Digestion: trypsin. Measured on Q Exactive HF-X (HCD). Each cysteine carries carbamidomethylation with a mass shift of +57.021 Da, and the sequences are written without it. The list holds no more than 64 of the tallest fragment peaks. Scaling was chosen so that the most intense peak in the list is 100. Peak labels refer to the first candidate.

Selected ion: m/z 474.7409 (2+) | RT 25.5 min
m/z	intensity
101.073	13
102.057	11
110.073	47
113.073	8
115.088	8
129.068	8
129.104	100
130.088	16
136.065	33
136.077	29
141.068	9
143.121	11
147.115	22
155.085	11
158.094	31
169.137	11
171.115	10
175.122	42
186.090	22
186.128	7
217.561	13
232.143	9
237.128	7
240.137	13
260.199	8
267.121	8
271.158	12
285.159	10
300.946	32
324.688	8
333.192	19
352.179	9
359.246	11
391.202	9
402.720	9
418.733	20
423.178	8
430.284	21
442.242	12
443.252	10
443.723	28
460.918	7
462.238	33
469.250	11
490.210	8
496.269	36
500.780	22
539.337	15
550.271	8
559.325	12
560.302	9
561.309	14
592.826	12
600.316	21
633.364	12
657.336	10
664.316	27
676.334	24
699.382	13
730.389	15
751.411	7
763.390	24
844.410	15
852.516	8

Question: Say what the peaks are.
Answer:
175.122,y_1+
550.271,y_4+
664.316,y_5+
763.390,y_6+
186.090,b_2+
285.159,b_3+
600.316,y_5-CH4SO+
158.094,a_2+
102.057,Imm-E

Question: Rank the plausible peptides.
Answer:
- NAVNM[+15.9949]EVR 95%

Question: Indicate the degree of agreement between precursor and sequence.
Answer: The theoretical value, m/z 474.7320, yields a relative error of +18.7 ppm.

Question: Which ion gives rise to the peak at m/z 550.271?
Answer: Peak m/z 550.271 -> y_4+: the last 4 residues (MEVR), charge 1+.